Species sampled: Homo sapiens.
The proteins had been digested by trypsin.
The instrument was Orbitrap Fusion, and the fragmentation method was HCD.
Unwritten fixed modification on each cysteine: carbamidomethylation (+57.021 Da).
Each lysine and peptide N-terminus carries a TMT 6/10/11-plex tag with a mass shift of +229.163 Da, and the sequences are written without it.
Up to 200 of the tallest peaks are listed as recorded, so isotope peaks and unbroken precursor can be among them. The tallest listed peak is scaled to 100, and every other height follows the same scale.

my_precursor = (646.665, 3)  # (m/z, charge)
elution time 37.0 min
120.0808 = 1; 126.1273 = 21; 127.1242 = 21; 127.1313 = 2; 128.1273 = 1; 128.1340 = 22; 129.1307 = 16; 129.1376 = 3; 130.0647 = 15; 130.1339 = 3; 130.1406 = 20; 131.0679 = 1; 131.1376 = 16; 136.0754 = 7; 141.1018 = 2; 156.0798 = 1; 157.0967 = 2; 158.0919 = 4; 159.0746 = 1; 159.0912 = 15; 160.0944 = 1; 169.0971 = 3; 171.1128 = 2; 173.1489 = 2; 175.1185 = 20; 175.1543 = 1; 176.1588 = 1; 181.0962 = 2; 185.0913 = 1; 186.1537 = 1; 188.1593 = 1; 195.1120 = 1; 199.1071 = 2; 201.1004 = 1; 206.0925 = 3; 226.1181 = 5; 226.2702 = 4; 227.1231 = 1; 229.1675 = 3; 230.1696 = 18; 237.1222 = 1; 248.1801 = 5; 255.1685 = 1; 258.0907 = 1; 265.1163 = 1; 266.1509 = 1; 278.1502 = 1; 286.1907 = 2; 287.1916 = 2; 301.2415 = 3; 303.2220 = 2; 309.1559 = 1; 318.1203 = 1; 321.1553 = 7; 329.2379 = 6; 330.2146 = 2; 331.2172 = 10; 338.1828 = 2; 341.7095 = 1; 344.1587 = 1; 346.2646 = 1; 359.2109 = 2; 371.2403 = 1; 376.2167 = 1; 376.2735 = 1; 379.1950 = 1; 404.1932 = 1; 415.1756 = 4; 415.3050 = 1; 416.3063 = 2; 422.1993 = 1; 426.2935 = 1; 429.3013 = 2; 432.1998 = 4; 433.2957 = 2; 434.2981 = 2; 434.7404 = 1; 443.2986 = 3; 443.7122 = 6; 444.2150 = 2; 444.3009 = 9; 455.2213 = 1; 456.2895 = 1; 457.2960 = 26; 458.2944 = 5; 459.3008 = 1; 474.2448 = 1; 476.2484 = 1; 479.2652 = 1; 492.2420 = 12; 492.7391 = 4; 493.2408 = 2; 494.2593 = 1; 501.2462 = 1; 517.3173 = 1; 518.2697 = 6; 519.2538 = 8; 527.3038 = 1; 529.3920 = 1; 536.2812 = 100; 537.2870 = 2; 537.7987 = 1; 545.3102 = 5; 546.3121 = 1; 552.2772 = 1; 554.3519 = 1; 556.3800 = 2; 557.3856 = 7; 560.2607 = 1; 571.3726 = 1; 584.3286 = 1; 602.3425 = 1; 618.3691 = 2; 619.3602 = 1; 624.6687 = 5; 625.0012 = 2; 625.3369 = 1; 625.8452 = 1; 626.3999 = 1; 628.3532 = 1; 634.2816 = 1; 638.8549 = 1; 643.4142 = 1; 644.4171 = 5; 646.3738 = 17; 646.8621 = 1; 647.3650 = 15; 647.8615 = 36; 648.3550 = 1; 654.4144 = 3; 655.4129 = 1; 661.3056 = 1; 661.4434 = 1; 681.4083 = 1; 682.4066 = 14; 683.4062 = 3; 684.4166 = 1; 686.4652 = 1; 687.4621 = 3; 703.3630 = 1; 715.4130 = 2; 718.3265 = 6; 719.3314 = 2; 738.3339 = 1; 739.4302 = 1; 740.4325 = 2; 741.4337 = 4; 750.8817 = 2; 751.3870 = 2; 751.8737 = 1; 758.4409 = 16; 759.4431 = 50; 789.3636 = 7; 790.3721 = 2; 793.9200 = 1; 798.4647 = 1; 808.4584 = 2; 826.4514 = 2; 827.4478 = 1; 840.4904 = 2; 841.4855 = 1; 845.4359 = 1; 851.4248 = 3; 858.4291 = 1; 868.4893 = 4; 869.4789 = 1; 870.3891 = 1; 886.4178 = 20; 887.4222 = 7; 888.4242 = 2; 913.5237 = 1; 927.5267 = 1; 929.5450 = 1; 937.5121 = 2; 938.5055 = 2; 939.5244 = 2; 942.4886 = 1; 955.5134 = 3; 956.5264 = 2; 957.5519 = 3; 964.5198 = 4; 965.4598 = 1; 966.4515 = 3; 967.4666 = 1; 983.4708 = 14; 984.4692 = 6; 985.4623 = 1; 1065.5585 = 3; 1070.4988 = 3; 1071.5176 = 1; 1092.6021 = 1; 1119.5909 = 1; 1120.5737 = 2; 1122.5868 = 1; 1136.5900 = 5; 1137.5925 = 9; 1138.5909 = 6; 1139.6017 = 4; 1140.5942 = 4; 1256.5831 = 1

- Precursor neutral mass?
  1936.973 Da [(m/z − 1.00728) × 3].

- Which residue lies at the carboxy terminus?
  Arginine, written R.

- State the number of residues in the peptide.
  Peptide length = 15 residues.

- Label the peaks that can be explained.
  126.1273 (tag reporter), 127.1242 (tag reporter), 127.1313 (tag reporter), 128.1273 (tag reporter), 128.1340 (tag reporter), 129.1307 (tag reporter), 129.1376 (tag reporter), 130.1339 (tag reporter), 130.1406 (tag reporter), 131.1376 (tag reporter), 158.0919 (y1-NH3), 159.0912 (imm W), 160.0944 (imm W iso1), 175.1185 (y1), 226.1181 (PAG internal), 227.1231 (PAG internal iso1), 230.1696 (intact tag), 266.1509 (PPA internal), 301.2415 (a1), 318.1203 (y2-NH3), 329.2379 (b1), 415.1756 (y3-NH3), 429.3013 (a2), 432.1998 (y3), 443.7122 (y8²⁺), 444.2150 (y8²⁺ iso1), 455.2213 (PAGTQ internal), 457.2960 (b2), 492.2420 (y9²⁺), 492.7391 (y9²⁺ iso1), 493.2408 (y9²⁺ iso2), 552.2772 (PPAGTQ internal), 554.3519 (b3), 560.2607 (y4), 654.4144 (a4), 655.4129 (a4 iso1), 661.3056 (y5), 682.4066 (b4), 683.4062 (b4 iso1), 718.3265 (y6), 719.3314 (y6 iso1), 789.3636 (y7), 790.3721 (y7 iso1), 840.4904 (a5), 868.4893 (b5), 886.4178 (y8), 887.4222 (y8 iso1), 888.4242 (y8 iso2), 927.5267 (a6), 937.5121 (b6-H2O), 955.5134 (b6), 965.4598 (y9-H2O), 966.4515 (y9-NH3), 983.4708 (y9), 984.4692 (y9 iso1), 1070.4988 (y10), 1256.5831 (y11)

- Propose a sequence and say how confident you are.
  VQPQWSPPAGTQPCR (0.99)